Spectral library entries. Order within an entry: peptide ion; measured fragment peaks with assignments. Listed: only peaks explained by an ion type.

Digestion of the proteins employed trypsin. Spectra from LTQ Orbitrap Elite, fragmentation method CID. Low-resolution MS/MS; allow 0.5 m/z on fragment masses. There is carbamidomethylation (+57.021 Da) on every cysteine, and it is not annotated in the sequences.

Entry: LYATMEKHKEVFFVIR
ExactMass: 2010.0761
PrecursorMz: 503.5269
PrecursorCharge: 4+
mz: [249.13, 277.14, 288.19, 387.32, 534.36, 535.33, 579.29, 633.69]
RelativeIntensity: [90, 54, 24, 54, 45, 13, 999, 446]
assignment: ["a2", "b2", "y2", "y3", "y4", "y4 isotope", "y14^3+", "y15^3+"]
Chance of being right: 99%

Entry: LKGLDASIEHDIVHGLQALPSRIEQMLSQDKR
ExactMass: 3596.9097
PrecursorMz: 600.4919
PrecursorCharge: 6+
mz: [242.20, 303.24, 546.45, 615.41, 633.61, 685.39, 690.85, 696.72, 765.07, 793.61, 794.73, 908.29]
RelativeIntensity: [280, 465, 121, 499, 999, 172, 556, 715, 583, 602, 939, 518]
assignment: ["b2", "y2", "y4", "y5-H2O", "y5 or b18^3+", "b7", "y18^3+", "b13^2+", "b14^2+", "b15^2+", "y13^2+", "b25^3+"]
Chance of being right: 99%

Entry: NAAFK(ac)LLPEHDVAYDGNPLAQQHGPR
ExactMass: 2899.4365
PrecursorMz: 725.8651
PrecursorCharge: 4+
mz: [257.04, 668.53, 687.18, 701.27, 762.57, 776.66, 783.41, 784.49, 800.44, 801.42, 833.39, 882.37, 906.20, 907.19, 1050.80]
RelativeIntensity: [24, 103, 59, 999, 120, 222, 127, 62, 114, 62, 242, 575, 665, 32, 30]
assignment: ["b3", "y18^3+", "b6", "y19^3+", "y14^2+", "y21^3+", "b7-NH3", "b7-NH3 isotope", "b7", "b7 isotope", "y22^3+", "y23^3+", "y8", "y8 isotope", "y19^2+"]
Chance of being right: 98%